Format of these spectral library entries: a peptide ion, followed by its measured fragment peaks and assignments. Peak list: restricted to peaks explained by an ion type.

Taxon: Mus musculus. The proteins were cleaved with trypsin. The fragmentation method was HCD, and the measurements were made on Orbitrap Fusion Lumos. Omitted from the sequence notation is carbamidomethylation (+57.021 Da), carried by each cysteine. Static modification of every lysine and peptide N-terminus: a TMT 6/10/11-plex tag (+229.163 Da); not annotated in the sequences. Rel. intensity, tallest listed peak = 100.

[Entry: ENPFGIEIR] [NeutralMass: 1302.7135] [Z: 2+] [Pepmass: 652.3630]
|| Mass || RelativeIntensity [%] || ion ||
|| 158.092 || 11 || y1-NH3 ||
|| 171.113 || 5 || int. GI ||
|| 175.119 || 53 || y1 ||
|| 215.139 || 9 || int. IE-CO ||
|| 230.170 || 63 || intact tag ||
|| 243.134 || 4 || int. IE ||
|| 271.176 || 15 || y2-NH3 ||
|| 288.203 || 96 || y2 ||
|| 300.155 || 5 || int. GIE ||
|| 302.149 || 10 || int. PFG ||
|| 331.217 || 29 || a1 ||
|| 359.212 || 47 || b1 ||
|| 415.234 || 5 || int. PFGI ||
|| 416.193 || 5 || int. NPFG ||
|| 417.245 || 6 || y3 ||
|| 445.260 || 17 || a2 ||
|| 456.228 || 5 || b2-NH3 ||
|| 473.255 || 70 || b2 ||
|| 544.276 || 11 || int. PFGIE ||
|| 570.306 || 8 || b3 ||
|| 587.351 || 14 || y5 ||
|| 643.358 || 6 || parent-H2O++ ||
|| 643.851 || 8 || parent-NH3++ ||
|| 689.380 || 13 || a4 ||
|| 717.376 || 22 || b4 ||
|| 734.418 || 8 || y6 ||
|| 746.401 || 4 || a5 ||
|| 774.397 || 100 || b5 ||
|| 814.444 || 10 || y7-NH3 ||
|| 831.471 || 57 || y7 ||
|| 859.487 || 22 || a6 ||
|| 887.481 || 41 || b6 ||
|| 927.505 || 5 || y8-H2O ||
|| 928.488 || 13 || y8-NH3 ||
|| 945.514 || 48 || y8 ||
|| 988.529 || 12 || a7 ||
|| 1016.524 || 58 || b7 ||
//
Reliability: very strong, 99%

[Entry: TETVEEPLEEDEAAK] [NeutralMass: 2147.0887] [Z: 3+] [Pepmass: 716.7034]
|| Mass || RelativeIntensity [%] || ion ||
|| 102.055 || 3 || immonium E ||
|| 183.149 || 20 || int. PL-CO ||
|| 211.144 || 15 || int. PL ||
|| 217.082 || 4 || int. ED-CO ||
|| 227.066 || 4 || int. ED-H2O ||
|| 230.170 || 33 || intact tag ||
|| 231.097 || 3 || int. ET ||
|| 241.082 || 11 || int. EE-H2O ||
|| 243.134 || 4 || int. LE ||
|| 245.077 || 10 || int. ED ||
|| 259.092 || 11 || int. EE ||
|| 316.113 || 3 || int. DEA ||
|| 331.218 || 5 || b1 ||
|| 340.186 || 15 || int. EPL ||
|| 356.109 || 9 || int. EED-H2O ||
|| 374.119 || 4 || int. EED ||
|| 376.275 || 53 || y1 ||
|| 447.312 || 60 || y2 ||
|| 460.260 || 14 || b2 ||
|| 469.229 || 5 || int. EEPL ||
|| 518.350 || 44 || y3 ||
|| 533.313 || 5 || a3 ||
|| 543.297 || 6 || b3-H2O ||
|| 561.308 || 33 || b3 ||
|| 584.256 || 7 || int. PLEED ||
|| 629.382 || 7 || y4-H2O ||
|| 632.381 || 8 || a4 ||
|| 642.366 || 5 || b4-H2O ||
|| 647.392 || 20 || y4 ||
|| 660.376 || 38 || b4 ||
|| 761.423 || 10 || a5 ||
|| 762.420 || 19 || y5 ||
|| 771.407 || 3 || b5-H2O ||
|| 789.418 || 64 || b5 ||
|| 873.453 || 6 || y6-H2O ||
|| 890.466 || 17 || a6 ||
|| 891.464 || 21 || y6 ||
|| 900.448 || 5 || b6-H2O ||
|| 918.461 || 100 || b6 ||
|| 1002.493 || 5 || y7-H2O ||
|| 1015.514 || 6 || b7 ||
|| 1020.504 || 9 || y7 ||
|| 1128.601 || 7 || b8 ||
|| 1129.600 || 7 || b8 isotope ||
|| 1257.635 || 3 || b9 ||
//
Reliability: very strong, 99%

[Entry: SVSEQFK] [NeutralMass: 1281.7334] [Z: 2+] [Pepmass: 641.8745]
|| Mass || RelativeIntensity [%] || ion ||
|| 230.170 || 100 || intact tag ||
|| 289.207 || 5 || a1 ||
|| 317.202 || 28 || b1 ||
|| 376.275 || 37 || y1 ||
|| 388.275 || 6 || a2 ||
|| 416.270 || 12 || b2 ||
|| 503.301 || 8 || b3 ||
|| 523.344 || 16 || y2 ||
|| 604.350 || 5 || a4 ||
|| 632.343 || 14 || b4 ||
|| 632.866 || 6 || parent-H2O++ ||
|| 633.362 || 7 || parent-NH3++ ||
|| 634.375 || 5 || y3-NH3 ||
|| 651.401 || 9 || y3 ||
|| 732.408 || 10 || a5 ||
|| 760.405 || 26 || b5 ||
|| 867.478 || 15 || y5 ||
|| 879.474 || 5 || a6 ||
|| 907.469 || 9 || b6 ||
|| 966.544 || 9 || y6 ||
//
Reliability: very strong, 99%

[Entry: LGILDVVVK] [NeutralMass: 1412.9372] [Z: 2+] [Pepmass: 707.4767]
|| Mass || RelativeIntensity [%] || ion ||
|| 230.170 || 100 || intact tag ||
|| 315.259 || 18 || a1 ||
|| 328.187 || 5 || int. LDV ||
|| 343.254 || 26 || b1 ||
|| 376.276 || 50 || y1 ||
|| 399.223 || 3 || int. GILD ||
|| 400.276 || 40 || b2 ||
|| 475.344 || 33 || y2 ||
|| 485.365 || 22 || a3 ||
|| 513.360 || 31 || b3 ||
|| 574.412 || 21 || y3 ||
|| 598.448 || 3 || a4 ||
|| 626.444 || 13 || b4 ||
|| 673.480 || 27 || y4 ||
|| 741.470 || 90 || b5 ||
|| 788.508 || 16 || y5 ||
|| 812.545 || 5 || a6 ||
|| 840.543 || 31 || b6 ||
|| 901.593 || 14 || y6 ||
|| 911.612 || 4 || a7 ||
|| 939.607 || 24 || b7 ||
|| 1014.677 || 3 || y7 ||
|| 1038.680 || 8 || b8 ||
|| 1071.697 || 17 || y8 ||
//
Reliability: very strong, 99%